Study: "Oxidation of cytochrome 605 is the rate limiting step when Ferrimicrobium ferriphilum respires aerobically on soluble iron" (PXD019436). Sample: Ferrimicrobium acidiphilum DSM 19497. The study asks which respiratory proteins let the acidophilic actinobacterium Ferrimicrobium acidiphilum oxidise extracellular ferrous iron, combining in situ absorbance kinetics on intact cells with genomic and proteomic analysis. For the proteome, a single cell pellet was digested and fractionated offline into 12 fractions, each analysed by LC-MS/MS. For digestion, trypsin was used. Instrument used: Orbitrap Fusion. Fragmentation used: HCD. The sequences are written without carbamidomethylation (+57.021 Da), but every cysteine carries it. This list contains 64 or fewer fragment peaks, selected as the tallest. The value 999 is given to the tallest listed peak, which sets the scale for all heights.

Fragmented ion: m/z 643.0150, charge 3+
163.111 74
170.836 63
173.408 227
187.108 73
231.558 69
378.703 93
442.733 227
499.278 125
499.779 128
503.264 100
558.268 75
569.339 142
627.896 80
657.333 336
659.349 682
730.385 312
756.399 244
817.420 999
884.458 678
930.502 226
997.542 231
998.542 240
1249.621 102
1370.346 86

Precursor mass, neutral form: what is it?
By the relation M = (m/z − 1.00728) × 3, M is 1926.023 Da.

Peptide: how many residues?
Residues: 18.

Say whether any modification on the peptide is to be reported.
Yes, namely oxidation on M1.

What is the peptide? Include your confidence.
M(ox)PALEVVQILSAGVDNVR
Match confidence: confident

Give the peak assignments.
y4	503.26
b5	558.27
b6	657.33
y6	659.35
y7	730.39
b7	756.40
y8	817.42
b8	884.46
y9	930.50
b9	997.54
b9 isotope	998.54

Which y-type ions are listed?
y4, y6, y7, y8 and y9.

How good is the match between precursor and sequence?
A theoretical m/z of 643.0154 puts the error at -0.7 ppm.